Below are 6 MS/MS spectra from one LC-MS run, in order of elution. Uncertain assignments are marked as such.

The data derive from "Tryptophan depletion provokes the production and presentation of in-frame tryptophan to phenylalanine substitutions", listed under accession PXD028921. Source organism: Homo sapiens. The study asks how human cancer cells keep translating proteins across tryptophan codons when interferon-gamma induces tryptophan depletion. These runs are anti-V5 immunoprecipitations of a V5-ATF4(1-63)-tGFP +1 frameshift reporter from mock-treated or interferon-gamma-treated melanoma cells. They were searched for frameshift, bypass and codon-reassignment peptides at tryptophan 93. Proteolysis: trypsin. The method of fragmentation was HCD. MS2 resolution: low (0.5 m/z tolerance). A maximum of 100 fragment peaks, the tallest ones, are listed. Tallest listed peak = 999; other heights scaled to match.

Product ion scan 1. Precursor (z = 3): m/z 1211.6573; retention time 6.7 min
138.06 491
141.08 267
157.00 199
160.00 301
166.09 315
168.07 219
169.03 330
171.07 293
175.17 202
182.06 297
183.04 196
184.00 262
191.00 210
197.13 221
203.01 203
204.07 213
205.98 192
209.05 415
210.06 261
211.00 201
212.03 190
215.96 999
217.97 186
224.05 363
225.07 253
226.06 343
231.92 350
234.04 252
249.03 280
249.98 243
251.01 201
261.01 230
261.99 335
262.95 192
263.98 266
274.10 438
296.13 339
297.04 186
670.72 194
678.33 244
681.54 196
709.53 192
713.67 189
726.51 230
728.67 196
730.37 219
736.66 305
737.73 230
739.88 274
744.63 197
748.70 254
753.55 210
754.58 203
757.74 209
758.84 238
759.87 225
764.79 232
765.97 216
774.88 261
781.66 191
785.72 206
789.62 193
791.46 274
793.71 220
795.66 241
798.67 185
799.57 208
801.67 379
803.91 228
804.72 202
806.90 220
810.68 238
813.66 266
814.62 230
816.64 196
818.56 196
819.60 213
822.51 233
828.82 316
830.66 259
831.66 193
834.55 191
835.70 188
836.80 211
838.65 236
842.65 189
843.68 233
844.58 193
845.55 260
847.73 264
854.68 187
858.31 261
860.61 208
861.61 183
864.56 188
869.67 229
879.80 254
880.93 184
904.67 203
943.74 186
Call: not identified
Measured neutral mass: 3631.950 Da

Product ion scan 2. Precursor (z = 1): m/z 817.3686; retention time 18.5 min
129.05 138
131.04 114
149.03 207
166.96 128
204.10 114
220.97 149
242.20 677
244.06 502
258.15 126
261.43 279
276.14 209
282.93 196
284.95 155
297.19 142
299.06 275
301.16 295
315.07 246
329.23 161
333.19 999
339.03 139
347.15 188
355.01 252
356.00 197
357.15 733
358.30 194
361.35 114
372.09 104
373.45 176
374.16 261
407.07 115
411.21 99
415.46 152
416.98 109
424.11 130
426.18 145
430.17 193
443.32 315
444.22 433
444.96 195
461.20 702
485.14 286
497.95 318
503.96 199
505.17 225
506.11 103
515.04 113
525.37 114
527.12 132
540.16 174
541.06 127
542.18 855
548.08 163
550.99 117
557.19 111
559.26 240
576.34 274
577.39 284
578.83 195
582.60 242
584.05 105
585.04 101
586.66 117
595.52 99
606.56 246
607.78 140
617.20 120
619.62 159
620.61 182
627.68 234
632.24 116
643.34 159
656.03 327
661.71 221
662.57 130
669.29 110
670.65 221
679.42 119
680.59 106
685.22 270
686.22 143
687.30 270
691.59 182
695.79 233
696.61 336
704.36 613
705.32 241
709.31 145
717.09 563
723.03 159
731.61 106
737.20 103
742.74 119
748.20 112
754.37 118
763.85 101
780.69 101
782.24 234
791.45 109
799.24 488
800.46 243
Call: [Acetyl]-AQDQGEK (confident, 99%)
Explained intensity: 29%
Measured neutral mass: 816.361 Da
Residues whose order the peaks leave open: E6-K7
Fragment assignments: 242.20 [b(2)], 276.14 [y(2)], 333.19 [y(3)], 357.15 [b(3)], 358.30 [b(3) M+1], 443.32 [y(4)-H2O], 444.22 [y(4)-NH3], 461.20 [y(4)], 485.14 [b(4)], 542.18 [b(5)], 576.34 [y(5)], 704.36 [y(6)], 705.32 [y(6) M+1]

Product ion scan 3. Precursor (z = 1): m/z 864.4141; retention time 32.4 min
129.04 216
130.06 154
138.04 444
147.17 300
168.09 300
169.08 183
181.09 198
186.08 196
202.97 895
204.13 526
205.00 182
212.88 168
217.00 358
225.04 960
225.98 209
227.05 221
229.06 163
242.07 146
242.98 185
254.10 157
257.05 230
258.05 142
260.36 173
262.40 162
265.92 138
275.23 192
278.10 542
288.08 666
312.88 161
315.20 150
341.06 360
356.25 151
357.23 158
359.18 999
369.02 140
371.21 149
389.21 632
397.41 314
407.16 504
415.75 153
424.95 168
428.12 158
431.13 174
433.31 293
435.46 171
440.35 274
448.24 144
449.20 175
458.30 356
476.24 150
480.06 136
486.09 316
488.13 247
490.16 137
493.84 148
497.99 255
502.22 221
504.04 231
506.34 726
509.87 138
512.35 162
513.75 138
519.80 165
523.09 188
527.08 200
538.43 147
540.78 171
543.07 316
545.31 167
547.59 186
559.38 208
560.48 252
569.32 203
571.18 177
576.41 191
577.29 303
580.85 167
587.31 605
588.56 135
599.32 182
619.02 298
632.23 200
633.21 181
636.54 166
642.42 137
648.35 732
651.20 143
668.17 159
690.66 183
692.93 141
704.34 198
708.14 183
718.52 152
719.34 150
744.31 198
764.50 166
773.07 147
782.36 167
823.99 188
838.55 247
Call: TDAAVEMK (confident, 99%)
Explained intensity: 27%
Measured neutral mass: 863.407 Da
Residues whose order the peaks leave open: T1-D2
Fragment assignments: 147.17 [y(1)], 217.00 [b(2)], 278.10 [y(2)], 288.08 [b(3)], 341.06 [b(4)-H2O], 359.18 [b(4)], 407.16 [y(3)], 458.30 [b(5)], 506.34 [y(4)], 559.38 [a(6) or y(5)-H2O], 569.32 [b(6)-H2O], 577.29 [y(5)], 587.31 [b(6)], 648.35 [y(6)]

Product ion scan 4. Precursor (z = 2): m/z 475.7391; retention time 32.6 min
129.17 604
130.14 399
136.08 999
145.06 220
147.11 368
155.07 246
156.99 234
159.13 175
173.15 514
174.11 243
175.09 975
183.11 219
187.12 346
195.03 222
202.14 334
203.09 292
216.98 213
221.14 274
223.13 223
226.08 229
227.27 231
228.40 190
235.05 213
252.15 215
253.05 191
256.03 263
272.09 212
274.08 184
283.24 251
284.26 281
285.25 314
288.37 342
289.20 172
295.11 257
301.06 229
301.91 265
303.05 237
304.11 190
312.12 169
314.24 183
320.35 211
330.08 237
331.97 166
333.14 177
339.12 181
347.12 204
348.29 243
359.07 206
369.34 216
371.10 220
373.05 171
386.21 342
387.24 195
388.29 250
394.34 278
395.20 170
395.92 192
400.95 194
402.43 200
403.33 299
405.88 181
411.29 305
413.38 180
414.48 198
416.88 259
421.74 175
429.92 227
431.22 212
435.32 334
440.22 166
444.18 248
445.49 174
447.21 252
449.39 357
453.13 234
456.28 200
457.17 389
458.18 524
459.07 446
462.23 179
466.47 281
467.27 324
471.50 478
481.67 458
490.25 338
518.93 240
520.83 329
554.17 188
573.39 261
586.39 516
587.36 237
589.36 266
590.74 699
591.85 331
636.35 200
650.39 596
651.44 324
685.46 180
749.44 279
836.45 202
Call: NSVSQM[Oxidation]LR (leaning, 75%)
Measured neutral mass: 949.464 Da
Fragment assignments: 175.09 [y(1)], 202.14 [b(2)], 283.24 [b(3)-H2O], 284.26 [b(3)-NH3], 288.37 [y(2)], 388.29 [b(4)], 435.32 [y(3)], 650.39 [y(5)], 651.44 [y(5) M+1], 749.44 [y(6)], 836.45 [y(7)]

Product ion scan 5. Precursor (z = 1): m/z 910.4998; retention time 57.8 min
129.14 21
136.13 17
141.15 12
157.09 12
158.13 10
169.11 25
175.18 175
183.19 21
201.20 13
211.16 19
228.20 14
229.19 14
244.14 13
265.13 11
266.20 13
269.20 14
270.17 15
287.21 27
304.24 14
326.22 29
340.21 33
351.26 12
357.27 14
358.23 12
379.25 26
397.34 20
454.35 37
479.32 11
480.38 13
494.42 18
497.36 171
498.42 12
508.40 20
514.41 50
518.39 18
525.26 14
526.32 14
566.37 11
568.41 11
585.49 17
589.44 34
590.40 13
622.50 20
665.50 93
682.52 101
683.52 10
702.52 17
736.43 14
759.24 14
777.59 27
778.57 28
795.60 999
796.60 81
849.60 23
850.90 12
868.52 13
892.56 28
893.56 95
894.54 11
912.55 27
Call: DLPAPIER (confident, 99%)
Explained intensity: 71%
Measured neutral mass: 909.493 Da
Residues whose order the peaks leave open: P3-A4, P5-E7
Fragment assignments: 175.18 [y(1)], 379.25 [b(4)-H2O], 397.34 [b(4)], 497.36 [y(4)-NH3], 498.42 [y(4)-NH3 M+1], 514.41 [y(4)], 589.44 [b(6)-H2O], 590.40 [b(6)-H2O M+1], 665.50 [y(6)-NH3], 682.52 [y(6)], 683.52 [y(6) M+1], 795.60 [y(7)], 796.60 [y(7) M+1], 892.56 [precursor-H2O], 893.56 [precursor-NH3]

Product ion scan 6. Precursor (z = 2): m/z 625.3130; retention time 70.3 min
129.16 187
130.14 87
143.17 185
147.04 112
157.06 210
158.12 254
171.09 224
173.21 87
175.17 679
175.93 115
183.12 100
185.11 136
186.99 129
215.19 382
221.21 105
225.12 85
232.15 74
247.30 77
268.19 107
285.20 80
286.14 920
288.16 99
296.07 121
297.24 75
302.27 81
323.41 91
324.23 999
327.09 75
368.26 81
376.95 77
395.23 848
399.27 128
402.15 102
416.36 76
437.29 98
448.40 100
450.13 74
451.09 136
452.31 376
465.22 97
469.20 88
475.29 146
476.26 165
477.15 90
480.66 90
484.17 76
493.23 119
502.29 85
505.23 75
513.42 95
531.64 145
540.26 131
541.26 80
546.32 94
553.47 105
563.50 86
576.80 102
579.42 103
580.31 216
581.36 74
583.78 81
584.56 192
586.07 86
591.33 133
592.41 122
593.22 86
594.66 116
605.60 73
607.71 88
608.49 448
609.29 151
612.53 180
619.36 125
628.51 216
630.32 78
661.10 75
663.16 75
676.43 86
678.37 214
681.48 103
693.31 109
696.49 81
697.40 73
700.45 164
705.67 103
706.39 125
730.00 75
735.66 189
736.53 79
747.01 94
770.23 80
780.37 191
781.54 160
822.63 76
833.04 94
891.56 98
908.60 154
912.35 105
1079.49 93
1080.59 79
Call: no confident match
Measured neutral mass: 1248.611 Da